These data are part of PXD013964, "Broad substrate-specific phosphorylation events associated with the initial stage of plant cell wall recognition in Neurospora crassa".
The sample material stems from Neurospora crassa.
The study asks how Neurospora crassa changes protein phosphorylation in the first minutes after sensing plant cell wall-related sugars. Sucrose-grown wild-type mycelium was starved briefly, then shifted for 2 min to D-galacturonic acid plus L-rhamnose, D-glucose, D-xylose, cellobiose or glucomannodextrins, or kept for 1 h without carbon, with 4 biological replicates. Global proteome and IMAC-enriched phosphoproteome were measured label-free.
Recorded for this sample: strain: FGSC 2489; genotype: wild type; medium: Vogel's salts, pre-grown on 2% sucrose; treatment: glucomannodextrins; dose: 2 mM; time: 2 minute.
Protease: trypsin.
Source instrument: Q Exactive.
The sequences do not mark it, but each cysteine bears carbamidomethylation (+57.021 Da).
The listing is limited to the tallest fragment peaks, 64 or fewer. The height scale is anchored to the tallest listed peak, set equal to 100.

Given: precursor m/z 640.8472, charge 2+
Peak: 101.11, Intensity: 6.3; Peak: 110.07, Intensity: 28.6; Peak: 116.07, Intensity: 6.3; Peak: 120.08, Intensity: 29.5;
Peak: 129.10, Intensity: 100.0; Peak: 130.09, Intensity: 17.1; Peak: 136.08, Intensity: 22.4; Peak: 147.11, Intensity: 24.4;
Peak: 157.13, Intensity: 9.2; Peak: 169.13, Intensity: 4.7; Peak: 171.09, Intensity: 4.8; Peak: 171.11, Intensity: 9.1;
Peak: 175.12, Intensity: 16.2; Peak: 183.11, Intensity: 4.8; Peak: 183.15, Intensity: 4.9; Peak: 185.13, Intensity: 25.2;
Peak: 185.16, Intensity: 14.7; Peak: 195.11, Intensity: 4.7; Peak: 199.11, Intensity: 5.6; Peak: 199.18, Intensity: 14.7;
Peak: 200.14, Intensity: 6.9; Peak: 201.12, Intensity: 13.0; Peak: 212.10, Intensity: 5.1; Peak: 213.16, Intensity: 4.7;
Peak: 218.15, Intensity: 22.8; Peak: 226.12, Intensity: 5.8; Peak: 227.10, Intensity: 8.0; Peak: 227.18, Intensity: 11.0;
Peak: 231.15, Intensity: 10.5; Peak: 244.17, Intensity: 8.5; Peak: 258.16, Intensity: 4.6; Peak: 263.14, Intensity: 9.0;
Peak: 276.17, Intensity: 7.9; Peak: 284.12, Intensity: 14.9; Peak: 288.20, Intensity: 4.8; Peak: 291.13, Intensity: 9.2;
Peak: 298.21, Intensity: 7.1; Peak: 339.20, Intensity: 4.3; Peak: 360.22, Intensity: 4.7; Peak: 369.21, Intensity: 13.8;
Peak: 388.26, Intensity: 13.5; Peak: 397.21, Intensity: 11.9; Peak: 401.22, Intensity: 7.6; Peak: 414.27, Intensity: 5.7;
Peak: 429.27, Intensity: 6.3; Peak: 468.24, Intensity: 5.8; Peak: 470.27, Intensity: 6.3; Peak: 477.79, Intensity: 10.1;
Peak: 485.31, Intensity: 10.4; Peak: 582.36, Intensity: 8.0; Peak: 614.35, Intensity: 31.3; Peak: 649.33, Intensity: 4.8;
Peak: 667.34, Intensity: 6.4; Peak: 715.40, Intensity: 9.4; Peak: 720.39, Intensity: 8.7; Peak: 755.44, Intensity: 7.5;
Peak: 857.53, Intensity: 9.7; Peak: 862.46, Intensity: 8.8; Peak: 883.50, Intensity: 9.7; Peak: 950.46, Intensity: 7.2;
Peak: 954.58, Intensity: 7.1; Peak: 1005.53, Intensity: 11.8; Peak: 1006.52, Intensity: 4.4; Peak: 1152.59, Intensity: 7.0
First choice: KFE[Methyl]FTPEGIAK
Estimated probability: 90%
Calculated monoisotopic mass: 1279.6812 Da; Bond coverage: 9 of 10; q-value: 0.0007; Protein: Transketolase (NCU01328, F5HDV2); Species: Neurospora crassa; Precursor neutral mass: 1279.680 Da; Order taken from the database: P6-E7
Fragment annotation: y1-H2O+ 129.10, y6+ 614.35, imm F 120.08, y1+ 147.11, y2+ 218.15, y1-NH3+ 130.09, internal-PEG 284.12, y4+ 388.26, y2-NH3+ 201.12, internal-PEGI 397.21, y9+ 1005.53, y7+ 715.40, y8+ 862.46, b2+ 276.17, b3-H2O+ 401.22, b8+ 950.46, y10+ 1152.59, y2-H2O+ 200.14, b5+ 667.34, a1+ 101.11, internal-PEGIA 468.24, b5-H2O+ 649.33, b2-H2O+ 258.16